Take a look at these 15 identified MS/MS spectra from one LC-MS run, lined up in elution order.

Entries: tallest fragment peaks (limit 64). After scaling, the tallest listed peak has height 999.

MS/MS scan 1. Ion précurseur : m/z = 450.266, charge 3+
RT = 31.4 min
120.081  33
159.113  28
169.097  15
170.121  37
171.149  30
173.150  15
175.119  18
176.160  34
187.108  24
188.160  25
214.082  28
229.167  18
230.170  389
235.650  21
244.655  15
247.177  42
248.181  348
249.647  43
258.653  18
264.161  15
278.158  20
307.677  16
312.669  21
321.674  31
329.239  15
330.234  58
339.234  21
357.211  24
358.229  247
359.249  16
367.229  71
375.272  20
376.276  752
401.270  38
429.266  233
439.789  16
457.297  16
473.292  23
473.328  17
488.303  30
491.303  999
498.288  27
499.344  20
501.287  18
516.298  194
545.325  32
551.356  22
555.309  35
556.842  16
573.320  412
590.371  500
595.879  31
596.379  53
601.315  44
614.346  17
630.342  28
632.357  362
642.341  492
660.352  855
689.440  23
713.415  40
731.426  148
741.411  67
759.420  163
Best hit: [+229.1629]-QASGSVVDK[+229.1629] (99%)
Molecular formula: C52[13C]8H103N13[15N]2O19
Monoisotopic mass: 1347.7764 Da
Bond coverage: 8 of 8
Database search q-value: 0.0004
Protein's organism: Drosophila melanogaster
Peak identities:
159.113 int. SV-CO
169.097 int. SV-H2O
187.108 int. SV
230.170 tag ion
330.234 a1
358.229 b1
359.249 y1-NH3
376.276 y1
401.270 a2
429.266 b2
473.292 y2-H2O
488.303 a3
491.303 y2
498.288 b3-H2O
516.298 b3
545.325 a4
555.309 b4-H2O
573.320 b4
590.371 y3
632.357 a5
642.341 b5-H2O
660.352 b5
689.440 y4
731.426 a6
741.411 b6-H2O
759.420 b6

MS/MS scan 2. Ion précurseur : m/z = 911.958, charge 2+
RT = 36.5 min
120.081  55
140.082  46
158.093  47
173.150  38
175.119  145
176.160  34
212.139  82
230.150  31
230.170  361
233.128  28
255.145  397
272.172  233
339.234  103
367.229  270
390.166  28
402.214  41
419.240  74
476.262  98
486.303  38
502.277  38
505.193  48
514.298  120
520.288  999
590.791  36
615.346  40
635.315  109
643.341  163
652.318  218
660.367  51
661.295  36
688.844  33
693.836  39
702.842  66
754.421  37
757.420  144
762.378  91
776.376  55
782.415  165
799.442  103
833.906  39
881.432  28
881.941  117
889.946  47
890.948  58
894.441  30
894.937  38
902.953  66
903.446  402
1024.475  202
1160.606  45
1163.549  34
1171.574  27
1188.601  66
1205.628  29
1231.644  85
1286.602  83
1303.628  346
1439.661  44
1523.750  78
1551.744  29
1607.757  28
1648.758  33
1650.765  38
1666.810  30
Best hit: [+229.1629]-HFERPYEDTFPR (99%)
Molecular formula: C81[13C]4H120N21[15N]O23
Monoisotopic mass: 1821.9001 Da
Bond coverage: 9 of 11
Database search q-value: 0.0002
Peak identities:
120.081 immonium F
158.093 y1-NH3
175.119 y1
230.170 tag ion
255.145 y2-NH3
272.172 y2
339.234 a1
367.229 b1
390.166 int. PYE
402.214 y3-NH3
419.240 y3
486.303 a2
502.277 y4-H2O
505.193 int. PYED
514.298 b2
520.288 y4
590.791 y9++
615.346 a3
635.315 y5
643.341 b3
652.318 b8++
693.836 b9-H2O++
702.842 b9++
776.376 b10++
782.415 b4-NH3
799.442 b4
902.953 parent-H2O++
903.446 parent-NH3++
1024.475 y8
1160.606 a7
1163.549 y9-NH3
1171.574 b7-NH3
1188.601 b7
1286.602 b8-NH3
1303.628 b8
1439.661 y11-NH3
1523.750 a10
1551.744 b10

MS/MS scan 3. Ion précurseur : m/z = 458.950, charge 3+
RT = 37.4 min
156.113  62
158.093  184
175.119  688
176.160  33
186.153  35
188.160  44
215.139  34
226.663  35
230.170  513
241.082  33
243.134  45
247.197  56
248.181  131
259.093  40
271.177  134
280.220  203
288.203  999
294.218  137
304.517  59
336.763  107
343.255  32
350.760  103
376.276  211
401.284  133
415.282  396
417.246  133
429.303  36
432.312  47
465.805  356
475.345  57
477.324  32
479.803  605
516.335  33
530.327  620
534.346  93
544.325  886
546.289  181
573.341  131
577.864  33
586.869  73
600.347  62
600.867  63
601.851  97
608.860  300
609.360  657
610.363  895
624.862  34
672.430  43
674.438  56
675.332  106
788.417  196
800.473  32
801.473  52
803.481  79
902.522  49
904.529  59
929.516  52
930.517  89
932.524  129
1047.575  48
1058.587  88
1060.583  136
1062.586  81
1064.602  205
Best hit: [+229.1629]-K[+229.1629]LEEELR (99%)
Molecular formula: C55[13C]8H109N13[15N]2O18
Monoisotopic mass: 1373.8284 Da
Bond coverage: 6 of 6
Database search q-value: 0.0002
Protein's organism: Drosophila melanogaster
Peak identities:
158.093 y1-NH3
175.119 y1
215.139 int. LE-CO
230.170 tag ion
241.082 int. EE-H2O
243.134 int. LE
259.093 int. EE
271.177 y2-NH3
288.203 y2
294.218 b1++
350.760 b2++
415.282 b3++
417.246 y3
479.803 b4++
544.325 b5++
546.289 y4
600.867 b6++
675.332 y5
788.417 y6

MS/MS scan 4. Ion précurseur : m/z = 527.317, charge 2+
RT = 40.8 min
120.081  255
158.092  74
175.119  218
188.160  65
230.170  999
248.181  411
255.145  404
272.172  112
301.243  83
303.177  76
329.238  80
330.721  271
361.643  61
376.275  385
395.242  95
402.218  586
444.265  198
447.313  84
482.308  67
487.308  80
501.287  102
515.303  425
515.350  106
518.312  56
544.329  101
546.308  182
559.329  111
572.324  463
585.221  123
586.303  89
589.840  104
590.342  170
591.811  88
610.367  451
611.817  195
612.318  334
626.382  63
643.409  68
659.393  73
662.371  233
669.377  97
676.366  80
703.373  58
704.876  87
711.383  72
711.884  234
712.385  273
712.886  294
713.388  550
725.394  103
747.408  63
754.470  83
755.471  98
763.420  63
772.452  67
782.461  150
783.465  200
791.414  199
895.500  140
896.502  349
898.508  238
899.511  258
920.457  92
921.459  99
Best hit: [+229.1629]-VDGAPLPR (99%)
Molecular formula: C44[13C]4H81N12[15N]O13
Monoisotopic mass: 1052.6181 Da
Bond coverage: 7 of 7
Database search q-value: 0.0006
Protein's organism: Drosophila melanogaster
Peak identities:
158.092 y1-NH3
175.119 y1
230.170 tag ion
255.145 y2-NH3
272.172 y2
301.243 a1
329.238 b1
444.265 b2
482.308 y4
501.287 b3
518.312 parent-H2O++
544.329 a4
572.324 b4
610.367 y6
669.377 b5
725.394 y7
754.470 a6
782.461 b6

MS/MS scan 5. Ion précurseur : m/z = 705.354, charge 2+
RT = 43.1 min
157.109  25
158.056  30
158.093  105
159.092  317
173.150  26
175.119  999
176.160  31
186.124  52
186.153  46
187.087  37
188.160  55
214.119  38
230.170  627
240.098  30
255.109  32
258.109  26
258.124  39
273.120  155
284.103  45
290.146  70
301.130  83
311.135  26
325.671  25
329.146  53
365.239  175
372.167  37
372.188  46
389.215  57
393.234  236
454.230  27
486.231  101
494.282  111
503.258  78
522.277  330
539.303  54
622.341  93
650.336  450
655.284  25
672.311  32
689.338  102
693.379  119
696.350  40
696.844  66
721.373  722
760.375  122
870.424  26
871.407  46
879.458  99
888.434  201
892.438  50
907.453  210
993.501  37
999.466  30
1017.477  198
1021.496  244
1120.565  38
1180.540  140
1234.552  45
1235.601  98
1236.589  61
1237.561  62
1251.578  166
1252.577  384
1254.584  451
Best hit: [+229.1629]-YEQAWNVDR (99%)
Molecular formula: C60[13C]4H93N16[15N]O19
Monoisotopic mass: 1408.6938 Da
Bond coverage: 8 of 8
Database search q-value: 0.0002
Protein's organism: Drosophila melanogaster
Peak identities:
157.109 y1-H2O
158.093 y1-NH3
159.092 immonium W
175.119 y1
186.124 int. NV-CO
214.119 int. NV
230.170 tag ion
240.098 int. EQ-H2O
258.109 int. EQ
258.124 int. AW
273.120 y2-NH3
290.146 y2
301.130 int. WN
311.135 int. EQA-H2O
329.146 int. EQA
365.239 a1
372.167 int. AWN
372.188 y3-NH3
389.215 y3
393.234 b1
486.231 y4-NH3
494.282 a2
503.258 y4
522.277 b2
622.341 a3
650.336 b3
672.311 y5-NH3
689.338 y5
693.379 a4
696.350 parent-H2O++
696.844 parent-NH3++
721.373 b4
760.375 y6
870.424 y7-H2O
871.407 y7-NH3
879.458 a5
888.434 y7
907.453 b5
993.501 a6
999.466 y8-H2O
1017.477 y8
1021.496 b6
1120.565 b7
1235.601 b8

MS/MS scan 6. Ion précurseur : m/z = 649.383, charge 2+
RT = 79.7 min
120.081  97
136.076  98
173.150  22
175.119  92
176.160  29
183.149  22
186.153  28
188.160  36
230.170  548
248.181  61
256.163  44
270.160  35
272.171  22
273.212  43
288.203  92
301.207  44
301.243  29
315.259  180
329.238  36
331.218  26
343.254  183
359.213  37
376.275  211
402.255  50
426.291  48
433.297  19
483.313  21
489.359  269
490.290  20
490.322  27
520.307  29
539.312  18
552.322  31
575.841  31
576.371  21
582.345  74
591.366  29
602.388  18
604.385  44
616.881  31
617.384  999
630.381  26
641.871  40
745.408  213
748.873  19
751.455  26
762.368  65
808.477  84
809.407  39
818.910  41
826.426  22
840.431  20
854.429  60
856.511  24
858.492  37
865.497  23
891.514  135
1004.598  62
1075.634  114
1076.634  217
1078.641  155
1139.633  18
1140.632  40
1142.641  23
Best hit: [+229.1629]-LM[+15.9949]GFDIK[+229.1629] (99%)
Molecular formula: C54[13C]8H102N10[15N]2O15S
Monoisotopic mass: 1296.7517 Da
Bond coverage: 6 of 6
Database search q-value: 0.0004
Peak identities:
120.081 immonium F
230.170 tag ion
315.259 a1
343.254 b1
376.275 y1
426.291 b2-CH4SO
483.313 b3-CH4SO
489.359 y2
490.290 b2
604.385 y3
617.384 parent-CH4SO++
630.381 b4-CH4SO
745.408 b5-CH4SO
751.455 y4
808.477 y5
809.407 b5
858.492 b6-CH4SO
891.514 y6-CH4SO

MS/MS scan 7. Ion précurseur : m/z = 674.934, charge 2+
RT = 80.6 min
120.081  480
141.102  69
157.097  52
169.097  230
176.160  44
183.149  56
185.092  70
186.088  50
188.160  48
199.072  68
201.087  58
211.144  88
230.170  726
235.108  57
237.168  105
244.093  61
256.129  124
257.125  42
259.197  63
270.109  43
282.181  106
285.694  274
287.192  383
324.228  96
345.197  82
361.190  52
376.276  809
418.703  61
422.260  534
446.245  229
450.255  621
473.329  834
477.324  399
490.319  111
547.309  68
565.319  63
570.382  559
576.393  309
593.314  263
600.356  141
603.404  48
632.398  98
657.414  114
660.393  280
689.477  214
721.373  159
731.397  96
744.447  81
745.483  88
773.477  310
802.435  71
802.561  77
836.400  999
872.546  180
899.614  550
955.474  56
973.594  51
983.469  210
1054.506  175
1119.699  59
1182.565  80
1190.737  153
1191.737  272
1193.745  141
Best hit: [+229.1629]-GYPLLVTK[+229.1629] (99%)
Molecular formula: C59[13C]8H111N11[15N]2O15
Monoisotopic mass: 1347.8532 Da
Bond coverage: 7 of 7
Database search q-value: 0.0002
Protein's organism: Drosophila melanogaster
Peak identities:
230.170 tag ion
259.197 a1
287.192 b1
324.228 int. PLL
376.276 y1
422.260 a2
450.255 b2
477.324 y2
547.309 b3
576.393 y3
632.398 a4
660.393 b4
689.477 y4
745.483 a5
773.477 b5
802.561 y5
872.546 b6
899.614 y6
973.594 b7

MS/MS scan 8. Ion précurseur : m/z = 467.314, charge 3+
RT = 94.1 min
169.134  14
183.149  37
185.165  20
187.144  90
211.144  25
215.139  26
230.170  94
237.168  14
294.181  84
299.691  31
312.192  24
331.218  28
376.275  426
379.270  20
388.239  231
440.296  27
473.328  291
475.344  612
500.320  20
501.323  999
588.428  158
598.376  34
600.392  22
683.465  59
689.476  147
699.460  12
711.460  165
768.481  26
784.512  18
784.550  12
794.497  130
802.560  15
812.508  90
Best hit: [+229.1629]-TGIPLTIVK[+229.1629] (99%)
Molecular formula: C60[13C]8H120N12[15N]2O16
Monoisotopic mass: 1398.9216 Da
Bond coverage: 8 of 8
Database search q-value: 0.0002
Protein's organism: Drosophila melanogaster
Peak identities:
183.149 int. IP-CO
187.144 int. LT-CO
211.144 int. IP
215.139 int. LT
230.170 tag ion
294.181 int. PLT-H2O
312.192 int. PLT
331.218 b1
376.275 y1
388.239 b2
473.328 a3
475.344 y2
501.323 b3
588.428 y3
598.376 b4
683.465 a5
689.476 y4
711.460 b5
784.512 a6
784.550 y5-H2O
794.497 b6-H2O
802.560 y5
812.508 b6

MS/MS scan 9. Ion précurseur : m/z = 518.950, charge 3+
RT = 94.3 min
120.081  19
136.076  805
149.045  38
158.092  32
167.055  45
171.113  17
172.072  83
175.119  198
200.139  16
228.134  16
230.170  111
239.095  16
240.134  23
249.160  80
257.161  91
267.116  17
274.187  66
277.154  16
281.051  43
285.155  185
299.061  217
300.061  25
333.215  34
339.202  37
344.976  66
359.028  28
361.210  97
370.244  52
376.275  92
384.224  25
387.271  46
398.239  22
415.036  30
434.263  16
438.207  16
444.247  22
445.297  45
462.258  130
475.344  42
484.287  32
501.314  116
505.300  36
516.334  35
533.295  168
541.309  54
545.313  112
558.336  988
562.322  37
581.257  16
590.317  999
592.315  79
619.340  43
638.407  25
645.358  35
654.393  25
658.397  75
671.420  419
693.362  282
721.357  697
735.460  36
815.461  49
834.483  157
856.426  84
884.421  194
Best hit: [+229.1629]-MTAGMYLGNLVR (99%)
Molecular formula: C65[13C]4H116N17[15N]O18S2
Monoisotopic mass: 1553.8261 Da
Bond coverage: 11 of 11
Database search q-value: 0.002
Protein's organism: Drosophila melanogaster
Peak identities:
136.076 immonium Y
158.092 y1-NH3
171.113 int. LG
172.072 int. GN
175.119 y1
200.139 int. NL-CO
228.134 int. NL
230.170 tag ion
249.160 int. YL-CO
257.161 y2-NH3
274.187 y2
277.154 int. YL
285.155 int. LGN
333.215 a1
361.210 b1
370.244 y3-NH3
384.224 int. GNLV
387.271 y3
398.239 int. LGNL
434.263 a2
444.247 b2-H2O
462.258 b2
484.287 y4-NH3
501.314 y4
505.300 a3
533.295 b3
541.309 y5-NH3
558.336 y5
562.322 a4
590.317 b4
654.393 y6-NH3
671.420 y6
693.362 a5
721.357 b5
834.483 y7
856.426 a6
884.421 b6

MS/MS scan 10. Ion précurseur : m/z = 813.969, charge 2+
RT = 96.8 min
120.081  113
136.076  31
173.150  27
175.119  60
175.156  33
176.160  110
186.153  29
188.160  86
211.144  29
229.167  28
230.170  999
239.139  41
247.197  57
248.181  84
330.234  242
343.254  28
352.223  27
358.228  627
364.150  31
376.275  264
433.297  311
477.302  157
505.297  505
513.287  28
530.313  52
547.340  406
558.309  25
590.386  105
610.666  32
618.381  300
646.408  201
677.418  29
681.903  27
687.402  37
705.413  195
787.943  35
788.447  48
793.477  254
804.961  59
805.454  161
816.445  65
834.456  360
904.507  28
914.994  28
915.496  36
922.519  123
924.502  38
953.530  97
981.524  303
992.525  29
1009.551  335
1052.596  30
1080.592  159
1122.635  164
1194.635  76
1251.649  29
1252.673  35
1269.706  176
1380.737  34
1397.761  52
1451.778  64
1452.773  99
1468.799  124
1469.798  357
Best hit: [+229.1629]-QFLSEFVNGK[+229.1629] (99%)
Molecular formula: C70[13C]8H121N15[15N]2O20
Monoisotopic mass: 1625.9183 Da
Bond coverage: 9 of 9
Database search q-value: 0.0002
Protein's organism: Drosophila melanogaster
Peak identities:
120.081 immonium F
230.170 tag ion
330.234 a1
358.228 b1
364.150 int. SEF
376.275 y1
433.297 y2
477.302 a2
505.297 b2
530.313 y3-NH3
547.340 y3
590.386 a3
618.381 b3
646.408 y4
677.418 a4
687.402 b4-H2O
705.413 b4
793.477 y5
804.961 parent-H2O++
805.454 parent-NH3++
816.445 b5-H2O
834.456 b5
904.507 y6-H2O
922.519 y6
953.530 a6
981.524 b6
992.525 y7-NH3
1009.551 y7
1052.596 a7
1080.592 b7
1122.635 y8
1194.635 b8
1251.649 b9
1252.673 y9-NH3
1269.706 y9

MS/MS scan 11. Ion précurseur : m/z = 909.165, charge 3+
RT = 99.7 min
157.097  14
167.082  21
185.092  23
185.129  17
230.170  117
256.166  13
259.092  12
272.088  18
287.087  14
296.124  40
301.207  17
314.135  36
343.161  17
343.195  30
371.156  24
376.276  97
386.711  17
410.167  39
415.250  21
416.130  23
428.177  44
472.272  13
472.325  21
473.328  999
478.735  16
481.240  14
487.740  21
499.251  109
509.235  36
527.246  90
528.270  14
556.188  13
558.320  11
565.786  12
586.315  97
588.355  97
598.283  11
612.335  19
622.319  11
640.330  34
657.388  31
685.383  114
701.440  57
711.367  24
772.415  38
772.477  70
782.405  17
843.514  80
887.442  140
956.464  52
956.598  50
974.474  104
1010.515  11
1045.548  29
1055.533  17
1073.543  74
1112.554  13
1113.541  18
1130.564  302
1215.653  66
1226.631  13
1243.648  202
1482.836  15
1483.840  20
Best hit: [+229.1629]-ANGNVSDSVGIPSEGGVIAAIDPK[+229.1629] (99%)
Molecular formula: C112[13C]8H199N29[15N]2O40
Monoisotopic mass: 2724.4700 Da
Bond coverage: 18 of 23
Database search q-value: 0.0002
Protein's organism: Drosophila melanogaster
Peak identities:
157.097 int. VG
167.082 int. PS-H2O
185.092 int. PS
185.129 int. IA
230.170 tag ion
256.166 int. IAA
296.124 int. PSE-H2O
301.207 b1
314.135 int. PSE
343.161 int. EGGV
371.156 int. PSEG
376.276 y1
415.250 b2
428.177 int. PSEGG
472.272 b3
473.328 y2
527.246 int. PSEGGV
558.320 a4
586.315 b4
588.355 y3
657.388 a5
685.383 b5
701.440 y4
772.415 b6
772.477 y5
843.514 y6
887.442 b7
956.464 b8-H2O
956.598 y7
974.474 b8
1045.548 a9
1055.533 b9-H2O
1073.543 b9
1112.554 b10-H2O
1113.541 b10-NH3
1130.564 b10
1215.653 a11
1226.631 b11-NH3
1243.648 b11
1482.836 y13
1483.840 y13 isotope

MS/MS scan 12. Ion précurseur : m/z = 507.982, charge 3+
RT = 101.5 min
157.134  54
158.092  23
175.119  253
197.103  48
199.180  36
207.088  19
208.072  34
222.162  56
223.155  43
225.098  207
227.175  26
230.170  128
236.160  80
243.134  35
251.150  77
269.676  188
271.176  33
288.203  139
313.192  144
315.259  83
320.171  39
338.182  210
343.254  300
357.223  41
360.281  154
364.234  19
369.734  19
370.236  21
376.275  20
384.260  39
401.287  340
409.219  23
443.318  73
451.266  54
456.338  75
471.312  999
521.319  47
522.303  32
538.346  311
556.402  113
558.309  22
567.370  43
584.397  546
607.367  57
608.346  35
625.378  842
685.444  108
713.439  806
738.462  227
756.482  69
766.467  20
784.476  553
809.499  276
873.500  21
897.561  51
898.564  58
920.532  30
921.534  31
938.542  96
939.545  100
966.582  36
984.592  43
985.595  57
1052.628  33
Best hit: [+229.1629]-LQLEAISHLIR (99%)
Molecular formula: C66[13C]4H121N18[15N]O18
Monoisotopic mass: 1520.9242 Da
Bond coverage: 10 of 10
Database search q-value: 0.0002
Protein's organism: Drosophila melanogaster
Peak identities:
158.092 y1-NH3
175.119 y1
197.103 int. SH-CO
199.180 int. LI-CO
207.088 int. SH-H2O
223.155 int. HL-CO
225.098 int. SH
227.175 int. LI
230.170 tag ion
243.134 int. LE
251.150 int. HL
269.676 y4++
271.176 y2-NH3
288.203 y2
313.192 y5++
315.259 a1
320.171 int. ISH-H2O
338.182 int. ISH
343.254 b1
364.234 int. HLI
369.734 y6++
384.260 y3-NH3
401.287 y3
409.219 int. AISH
443.318 a2
451.266 int. ISHL
471.312 b2
521.319 y4-NH3
538.346 y4
556.402 a3
567.370 b3-NH3
584.397 b3
607.367 y5-H2O
608.346 y5-NH3
625.378 y5
685.444 a4
713.439 b4
738.462 y6
756.482 a5
766.467 b5-H2O
784.476 b5
809.499 y7
897.561 b6
920.532 y8-H2O
921.534 y8-H2O isotope
938.542 y8
939.545 y8 isotope
966.582 b7-H2O
984.592 b7

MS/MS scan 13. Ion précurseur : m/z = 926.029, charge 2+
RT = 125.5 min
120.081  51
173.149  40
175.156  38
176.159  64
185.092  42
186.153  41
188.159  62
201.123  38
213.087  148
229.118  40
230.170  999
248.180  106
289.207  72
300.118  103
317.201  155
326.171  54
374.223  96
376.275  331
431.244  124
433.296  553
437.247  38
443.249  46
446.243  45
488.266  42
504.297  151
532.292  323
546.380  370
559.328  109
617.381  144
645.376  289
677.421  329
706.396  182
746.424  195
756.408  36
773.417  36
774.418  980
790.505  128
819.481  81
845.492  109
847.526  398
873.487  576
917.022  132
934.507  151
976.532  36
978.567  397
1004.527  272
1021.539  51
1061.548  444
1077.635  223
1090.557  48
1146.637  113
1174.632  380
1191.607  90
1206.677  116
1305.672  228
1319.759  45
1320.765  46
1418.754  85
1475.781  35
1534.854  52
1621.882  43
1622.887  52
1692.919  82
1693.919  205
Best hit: [+229.1629]-SGGTLEVMGLMLGK[+229.1629] (99%)
Molecular formula: C75[13C]8H145N17[15N]2O23S2
Monoisotopic mass: 1850.0411 Da
Bond coverage: 13 of 13
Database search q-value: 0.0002
Protein's organism: Drosophila melanogaster
Peak identities:
201.123 int. EV-CO
229.118 int. EV
230.170 tag ion
289.207 a1
317.201 b1
374.223 b2
376.275 y1
431.244 b3
433.296 y2
443.249 int. TLEV
504.297 a4
532.292 b4
546.380 y3
617.381 a5
645.376 b5
677.421 y4
746.424 a6
756.408 b6-H2O
774.418 b6
790.505 y5
845.492 a7
847.526 y6
873.487 b7
917.022 parent-H2O++
976.532 a8
978.567 y7
1004.527 b8
1061.548 b9
1077.635 y8
1146.637 a10
1174.632 b10
1206.677 y9
1305.672 b11
1319.759 y10
1320.765 y10 isotope
1418.754 b12
1475.781 b13
1534.854 y13

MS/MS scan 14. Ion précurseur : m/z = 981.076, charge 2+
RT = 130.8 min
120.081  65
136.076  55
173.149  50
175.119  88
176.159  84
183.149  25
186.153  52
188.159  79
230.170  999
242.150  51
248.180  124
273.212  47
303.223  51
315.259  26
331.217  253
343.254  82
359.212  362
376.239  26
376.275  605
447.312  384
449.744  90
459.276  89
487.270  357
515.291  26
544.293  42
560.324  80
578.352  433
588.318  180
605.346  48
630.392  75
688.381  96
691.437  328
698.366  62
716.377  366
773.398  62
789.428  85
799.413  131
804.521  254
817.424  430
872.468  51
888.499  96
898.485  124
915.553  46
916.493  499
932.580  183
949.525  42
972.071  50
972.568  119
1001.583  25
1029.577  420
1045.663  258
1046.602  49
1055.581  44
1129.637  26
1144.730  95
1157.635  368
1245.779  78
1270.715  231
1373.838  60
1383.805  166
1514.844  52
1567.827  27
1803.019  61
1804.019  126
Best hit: [+229.1629]-EQTQTVLQLLMAK[+229.1629] (99%)
Molecular formula: C81[13C]8H155N19[15N]2O25S
Monoisotopic mass: 1960.1433 Da
Bond coverage: 12 of 12
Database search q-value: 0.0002
Protein's organism: Drosophila melanogaster
Peak identities:
230.170 tag ion
242.150 int. LQ
331.217 a1
359.212 b1
376.275 y1
447.312 y2
459.276 a2
487.270 b2
560.324 a3
578.352 y3
588.318 b3
688.381 a4
691.437 y4
698.366 b4-H2O
716.377 b4
789.428 a5
799.413 b5-H2O
804.521 y5
817.424 b5
888.499 a6
898.485 b6-H2O
915.553 y6-NH3
916.493 b6
932.580 y6
972.071 parent-H2O++
972.568 parent-NH3++
1001.583 a7
1029.577 b7
1045.663 y7
1129.637 a8
1144.730 y8
1157.635 b8
1245.779 y9
1270.715 b9
1373.838 y10
1383.805 b10
1514.844 b11

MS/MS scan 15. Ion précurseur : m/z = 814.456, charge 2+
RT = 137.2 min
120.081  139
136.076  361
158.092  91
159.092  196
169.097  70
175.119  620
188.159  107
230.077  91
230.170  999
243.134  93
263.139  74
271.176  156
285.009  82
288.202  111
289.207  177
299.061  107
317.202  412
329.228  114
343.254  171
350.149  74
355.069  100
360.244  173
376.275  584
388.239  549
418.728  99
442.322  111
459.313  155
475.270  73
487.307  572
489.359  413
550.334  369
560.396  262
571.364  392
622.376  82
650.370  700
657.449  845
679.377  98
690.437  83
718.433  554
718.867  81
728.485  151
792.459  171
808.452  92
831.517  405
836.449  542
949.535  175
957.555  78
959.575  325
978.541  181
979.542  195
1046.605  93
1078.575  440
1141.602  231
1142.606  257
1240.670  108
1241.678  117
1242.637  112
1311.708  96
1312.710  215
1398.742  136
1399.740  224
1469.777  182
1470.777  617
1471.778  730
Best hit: [+229.1629]-SAVYWIEYVIR (99%)
Molecular formula: C76[13C]4H119N16[15N]O19
Monoisotopic mass: 1626.8973 Da
Bond coverage: 9 of 10
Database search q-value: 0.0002
Peak identities:
136.076 immonium Y
158.092 y1-NH3
159.092 immonium W
175.119 y1
230.170 tag ion
243.134 int. IE
263.139 int. VY
271.176 y2-NH3
288.202 y2
289.207 a1
317.202 b1
350.149 int. YW
360.244 a2
388.239 b2
459.313 a3
487.307 b3
550.334 y4
622.376 a4
650.370 b4
679.377 y5
792.459 y6
808.452 a5
836.449 b5
949.535 b6
978.541 y7
979.542 y7 isotope
1078.575 b7
1141.602 y8
1142.606 y8 isotope
1240.670 y9
1241.678 y9 isotope
1311.708 y10

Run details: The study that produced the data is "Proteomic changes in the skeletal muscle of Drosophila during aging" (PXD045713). Species of origin: Drosophila melanogaster. Recorded for this sample: run type: fraction series; strain: w1118; material: thorax (skeletal muscle), male; mixed conditions: age 1 week and 8 weeks; fraction: 12. Cleavage enzyme: trypsin. The fragmentation method was HCD, and the measurements were made on Orbitrap Fusion.